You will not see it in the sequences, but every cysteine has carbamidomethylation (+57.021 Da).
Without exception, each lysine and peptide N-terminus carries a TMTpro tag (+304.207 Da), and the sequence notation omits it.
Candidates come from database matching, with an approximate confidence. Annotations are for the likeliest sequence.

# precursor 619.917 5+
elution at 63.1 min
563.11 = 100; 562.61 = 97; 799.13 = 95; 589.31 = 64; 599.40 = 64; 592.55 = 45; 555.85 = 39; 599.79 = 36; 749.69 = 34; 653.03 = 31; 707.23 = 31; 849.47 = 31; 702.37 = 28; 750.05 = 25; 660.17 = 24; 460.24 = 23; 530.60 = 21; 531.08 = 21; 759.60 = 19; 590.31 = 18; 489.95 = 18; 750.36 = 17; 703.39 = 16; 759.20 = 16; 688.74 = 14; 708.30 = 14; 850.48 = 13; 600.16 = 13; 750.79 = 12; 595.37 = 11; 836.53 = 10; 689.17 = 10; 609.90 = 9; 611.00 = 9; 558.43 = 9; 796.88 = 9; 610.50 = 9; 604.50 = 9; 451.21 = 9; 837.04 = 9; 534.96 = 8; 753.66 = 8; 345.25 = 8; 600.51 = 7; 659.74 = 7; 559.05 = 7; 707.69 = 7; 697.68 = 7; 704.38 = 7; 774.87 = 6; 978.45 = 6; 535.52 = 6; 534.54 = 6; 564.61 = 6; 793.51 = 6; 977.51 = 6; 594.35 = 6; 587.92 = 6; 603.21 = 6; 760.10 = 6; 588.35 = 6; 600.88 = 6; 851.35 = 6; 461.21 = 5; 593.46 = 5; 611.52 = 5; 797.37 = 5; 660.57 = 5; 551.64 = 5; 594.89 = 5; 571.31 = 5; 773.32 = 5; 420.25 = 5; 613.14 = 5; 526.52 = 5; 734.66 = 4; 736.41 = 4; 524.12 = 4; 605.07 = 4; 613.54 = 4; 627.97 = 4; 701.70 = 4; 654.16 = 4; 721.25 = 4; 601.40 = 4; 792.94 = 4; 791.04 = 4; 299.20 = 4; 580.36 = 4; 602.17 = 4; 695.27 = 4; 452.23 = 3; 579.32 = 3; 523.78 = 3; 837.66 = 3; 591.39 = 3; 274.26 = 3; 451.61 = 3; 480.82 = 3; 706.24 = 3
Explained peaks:
274.26 y2
345.25 y3
420.25 b1
460.24 y4
461.21 y4 isotope
580.36 b2
589.31 y5
590.31 y5 isotope
653.03 b11 3+
702.37 y6
707.23 b12 3+
749.69 b13 3+
759.20 y16 3+
796.88 y17 3+
799.13 b14 3+
849.47 y7
850.48 y7 isotope
977.51 y8
ID: DCQLNAHKDHQYQFLEDAVR [high, 99%]
Chemical formula: C122[13C]14H209N35[15N]4O41S | Theoretical neutral mass: 3094.5540 Da | Backbone bonds with an ion: 12 of 19 | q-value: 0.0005 | Protein: Transcription intermediary factor 1-beta (TRIM28, Q13263) | Protein's organism: Homo sapiens | Residues whose order the peaks leave open: N5-Q11, V19-R20

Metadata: The material is from Homo sapiens. Sample details: material: cultured cells; mixed conditions: mesothelioma patient-derived cell lines 7T, 8T, 13T and healthy primary control cells. enzyme=trypsin. Fragmentation: CID; instrument: Orbitrap Fusion Lumos. Fragment m/z values are accurate only to about 0.5.